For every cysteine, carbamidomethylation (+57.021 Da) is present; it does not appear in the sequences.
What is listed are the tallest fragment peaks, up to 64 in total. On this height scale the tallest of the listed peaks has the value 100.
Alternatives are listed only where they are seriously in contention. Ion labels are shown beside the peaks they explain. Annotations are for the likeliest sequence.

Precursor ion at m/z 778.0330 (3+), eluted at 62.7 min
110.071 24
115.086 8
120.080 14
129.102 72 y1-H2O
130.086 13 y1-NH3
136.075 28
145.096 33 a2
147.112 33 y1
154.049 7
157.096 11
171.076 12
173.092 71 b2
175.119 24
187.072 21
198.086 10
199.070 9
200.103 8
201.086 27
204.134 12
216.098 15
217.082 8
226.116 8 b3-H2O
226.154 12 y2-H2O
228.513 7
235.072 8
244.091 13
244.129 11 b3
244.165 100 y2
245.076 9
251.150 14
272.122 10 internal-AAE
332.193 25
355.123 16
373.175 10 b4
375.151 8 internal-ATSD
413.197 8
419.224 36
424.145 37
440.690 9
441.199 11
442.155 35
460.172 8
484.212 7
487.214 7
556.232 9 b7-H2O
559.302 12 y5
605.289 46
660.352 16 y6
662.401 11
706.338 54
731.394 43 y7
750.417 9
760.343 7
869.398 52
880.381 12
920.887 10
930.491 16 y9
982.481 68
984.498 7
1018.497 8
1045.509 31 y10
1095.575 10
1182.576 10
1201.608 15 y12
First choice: TAAEGSGGPSTSQGVDAQATSDIPK (probable)
Modifications: none | Elemental formula: C94H154N28O41 | Calculated monoisotopic mass: 2331.0826 Da | Precursor error: -2.3 ppm | Bond coverage: 11 of 24 | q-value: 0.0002 | Source protein: General transcription and DNA repair factor IIH helicase/translocase subunit XPB (Ercc3, P49135) | Precursor neutral mass: 2331.077 Da | Stretches of unproven order: T1-A2, G5-Q13, G14-V15, A17-Q18, S21-I23

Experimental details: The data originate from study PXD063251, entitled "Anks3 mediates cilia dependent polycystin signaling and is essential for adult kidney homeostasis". The sample material stems from Mus musculus. The study asks how Anks3 mediates cilia-dependent polycystin signaling in the kidney. Anks3 was immunoprecipitated from primary kidney cell cultures of an inducible Pkd1 conditional mouse line, with (Pkd1 knockout) or without (wild type) in vitro doxycycline induction, three mice each. The Anks3 interactors and phosphorylation changes were compared by label-free proteomics. Experimental condition: strain: Pkd1 flox/flox; Pax8rtTA; TetOCre; material: primary kidney cell culture; extract: anti-Anks3 immunoprecipitate, 75 kDa gel band. The enzyme used for digestion was trypsin. Instrument: Q Exactive Plus.